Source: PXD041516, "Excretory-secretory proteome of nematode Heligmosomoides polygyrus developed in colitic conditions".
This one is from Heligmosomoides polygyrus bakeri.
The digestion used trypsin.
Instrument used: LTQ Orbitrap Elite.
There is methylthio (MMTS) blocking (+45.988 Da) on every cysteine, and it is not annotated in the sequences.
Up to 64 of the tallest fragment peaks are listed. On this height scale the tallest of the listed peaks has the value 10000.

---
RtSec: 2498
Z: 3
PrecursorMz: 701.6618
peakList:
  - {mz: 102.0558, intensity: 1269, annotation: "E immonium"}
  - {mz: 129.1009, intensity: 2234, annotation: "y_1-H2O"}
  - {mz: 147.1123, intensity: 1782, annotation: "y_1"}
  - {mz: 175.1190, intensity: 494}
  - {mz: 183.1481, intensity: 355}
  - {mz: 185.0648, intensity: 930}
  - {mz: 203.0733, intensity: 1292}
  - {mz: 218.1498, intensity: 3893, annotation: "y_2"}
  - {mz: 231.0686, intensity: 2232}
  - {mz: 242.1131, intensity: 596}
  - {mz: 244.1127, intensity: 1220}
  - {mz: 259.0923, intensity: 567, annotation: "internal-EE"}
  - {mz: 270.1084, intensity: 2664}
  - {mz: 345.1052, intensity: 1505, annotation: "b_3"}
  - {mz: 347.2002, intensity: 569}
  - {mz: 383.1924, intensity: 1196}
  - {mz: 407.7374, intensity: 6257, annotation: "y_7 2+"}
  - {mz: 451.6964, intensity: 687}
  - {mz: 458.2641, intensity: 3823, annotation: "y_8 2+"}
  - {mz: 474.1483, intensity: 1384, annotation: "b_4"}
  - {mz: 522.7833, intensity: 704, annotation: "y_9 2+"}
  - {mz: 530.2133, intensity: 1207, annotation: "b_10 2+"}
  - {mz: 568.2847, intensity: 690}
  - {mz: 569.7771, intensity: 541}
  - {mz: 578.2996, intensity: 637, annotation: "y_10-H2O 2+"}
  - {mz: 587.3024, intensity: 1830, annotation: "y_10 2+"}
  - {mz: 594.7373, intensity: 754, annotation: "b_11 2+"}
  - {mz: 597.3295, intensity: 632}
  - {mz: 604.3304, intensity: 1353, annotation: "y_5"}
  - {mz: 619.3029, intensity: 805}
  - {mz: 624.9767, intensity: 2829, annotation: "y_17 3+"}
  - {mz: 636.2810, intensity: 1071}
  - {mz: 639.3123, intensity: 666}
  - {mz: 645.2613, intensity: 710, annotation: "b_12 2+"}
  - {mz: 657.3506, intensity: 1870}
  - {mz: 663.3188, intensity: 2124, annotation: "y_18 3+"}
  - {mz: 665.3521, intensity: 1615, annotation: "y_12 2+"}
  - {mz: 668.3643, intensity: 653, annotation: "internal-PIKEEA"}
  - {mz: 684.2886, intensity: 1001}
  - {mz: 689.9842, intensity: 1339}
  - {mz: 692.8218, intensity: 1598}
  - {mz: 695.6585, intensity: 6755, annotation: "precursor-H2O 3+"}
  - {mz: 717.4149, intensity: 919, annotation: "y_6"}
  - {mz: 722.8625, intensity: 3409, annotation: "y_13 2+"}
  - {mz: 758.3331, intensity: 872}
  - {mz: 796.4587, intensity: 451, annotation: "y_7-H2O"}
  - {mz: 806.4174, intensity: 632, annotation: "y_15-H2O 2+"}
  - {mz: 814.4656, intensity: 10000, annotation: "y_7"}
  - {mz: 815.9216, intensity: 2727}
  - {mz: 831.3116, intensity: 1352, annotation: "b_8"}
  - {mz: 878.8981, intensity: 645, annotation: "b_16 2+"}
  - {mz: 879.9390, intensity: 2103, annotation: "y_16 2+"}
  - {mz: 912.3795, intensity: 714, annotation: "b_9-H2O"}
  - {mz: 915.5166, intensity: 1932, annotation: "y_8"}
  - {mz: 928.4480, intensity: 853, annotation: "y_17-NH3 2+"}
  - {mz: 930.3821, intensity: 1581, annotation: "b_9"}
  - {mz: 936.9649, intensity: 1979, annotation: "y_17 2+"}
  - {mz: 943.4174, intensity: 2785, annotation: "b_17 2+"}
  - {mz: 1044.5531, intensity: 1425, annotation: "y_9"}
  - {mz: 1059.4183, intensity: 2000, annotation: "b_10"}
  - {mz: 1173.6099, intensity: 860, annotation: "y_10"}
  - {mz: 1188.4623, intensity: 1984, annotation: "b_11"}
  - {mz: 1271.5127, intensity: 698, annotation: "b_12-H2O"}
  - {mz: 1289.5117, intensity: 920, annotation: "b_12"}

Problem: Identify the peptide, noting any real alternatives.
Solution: DDNEGKDGVEETPIKEEAK
Confidence in the match: 99%